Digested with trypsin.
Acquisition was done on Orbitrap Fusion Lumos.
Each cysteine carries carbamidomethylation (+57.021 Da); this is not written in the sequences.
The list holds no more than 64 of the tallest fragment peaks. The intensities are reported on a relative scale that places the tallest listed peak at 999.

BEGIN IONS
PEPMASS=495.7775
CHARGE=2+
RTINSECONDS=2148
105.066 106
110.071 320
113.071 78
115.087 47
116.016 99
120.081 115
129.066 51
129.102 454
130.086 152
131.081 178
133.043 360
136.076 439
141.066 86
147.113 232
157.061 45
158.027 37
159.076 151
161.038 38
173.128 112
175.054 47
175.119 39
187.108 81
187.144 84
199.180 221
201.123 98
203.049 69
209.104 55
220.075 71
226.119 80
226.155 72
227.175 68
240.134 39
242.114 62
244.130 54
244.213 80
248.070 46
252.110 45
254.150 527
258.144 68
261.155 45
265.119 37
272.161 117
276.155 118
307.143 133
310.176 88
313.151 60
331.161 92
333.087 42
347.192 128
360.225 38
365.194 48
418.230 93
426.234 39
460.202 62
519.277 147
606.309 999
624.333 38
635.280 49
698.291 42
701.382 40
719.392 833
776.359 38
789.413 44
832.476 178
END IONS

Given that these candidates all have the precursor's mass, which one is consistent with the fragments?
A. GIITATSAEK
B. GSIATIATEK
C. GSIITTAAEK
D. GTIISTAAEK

It is D, GTIISTAAEK. b and y ions with a match: 4 for A, 3 for B, 6 for C and 10 for D.

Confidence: 99%
Peaks accounted for: 147.113 y1, 276.155 y2, 347.192 y3, 418.230 y4, 519.277 y5, 606.309 y6, 719.392 y7, 832.476 y8, 159.076 b2, 272.161 b3, 129.102 y1-H2O, 130.086 y1-NH3, 258.144 y2-H2O, 701.382 y7-H2O, 141.066 b2-H2O, 254.150 b3-H2O, 131.081 a2, 173.128 internal IS-CO, 199.180 internal II-CO, 201.123 internal IS, 226.119 internal TAA-H2O, 227.175 internal II, 244.130 internal TAA, 331.161 internal STAA